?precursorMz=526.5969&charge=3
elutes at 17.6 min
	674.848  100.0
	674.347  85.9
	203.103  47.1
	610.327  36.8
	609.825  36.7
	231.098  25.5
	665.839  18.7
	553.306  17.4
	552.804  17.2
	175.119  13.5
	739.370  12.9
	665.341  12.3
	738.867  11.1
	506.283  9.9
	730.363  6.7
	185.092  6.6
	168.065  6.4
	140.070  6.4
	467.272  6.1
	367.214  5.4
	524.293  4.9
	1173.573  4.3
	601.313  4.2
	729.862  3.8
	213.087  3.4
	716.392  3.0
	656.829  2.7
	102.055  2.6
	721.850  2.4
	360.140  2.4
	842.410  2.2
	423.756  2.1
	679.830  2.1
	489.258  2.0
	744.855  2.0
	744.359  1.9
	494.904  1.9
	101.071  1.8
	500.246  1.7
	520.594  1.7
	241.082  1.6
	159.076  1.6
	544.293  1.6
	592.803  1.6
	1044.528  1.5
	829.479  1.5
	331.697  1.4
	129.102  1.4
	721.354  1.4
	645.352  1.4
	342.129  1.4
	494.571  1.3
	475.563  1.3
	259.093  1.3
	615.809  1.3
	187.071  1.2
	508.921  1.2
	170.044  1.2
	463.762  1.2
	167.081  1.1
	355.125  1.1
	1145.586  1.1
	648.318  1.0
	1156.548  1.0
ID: TEENGNSLARPPHR [0.99]
Modifications: none
Formula: C64H104N24O23
Explained intensity: 89%
Cleavages seen: 11 of 13
Residues whose order the peaks leave open: P11-H13
Identified fragments:
102.055 → immonium E
175.119 → y1
203.103 → a2
213.087 → b2-H2O
231.098 → b2
241.082 → int EE-H2O
259.093 → int EE
331.697 → y5++
342.129 → b3-H2O
360.140 → b3
367.214 → y6++
423.756 → y7++
467.272 → y8++
489.258 → y4-NH3
506.283 → y4
520.594 → p-H2O+++
524.293 → y9++
544.293 → y10-NH3++
552.804 → y10++
553.306 → y10++ iso1
601.313 → y11-NH3++
609.825 → y11++
610.327 → y11++ iso1
645.352 → y5-NH3
665.341 → y12-H2O++
665.839 → y12-NH3++
674.347 → y12++
674.848 → y12++ iso1
716.392 → y6-NH3
729.862 → y13-H2O++
730.363 → y13-H2O++ iso1
738.867 → y13++
739.370 → y13++ iso1
829.479 → y7-NH3

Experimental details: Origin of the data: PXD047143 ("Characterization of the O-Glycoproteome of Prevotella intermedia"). The sample under study is from Prevotella intermedia ATCC 25611 = DSM 20706. Conditions of this sample: strain: ATCC 25611. The digestion used trypsin. The instrument used was Orbitrap Fusion Lumos.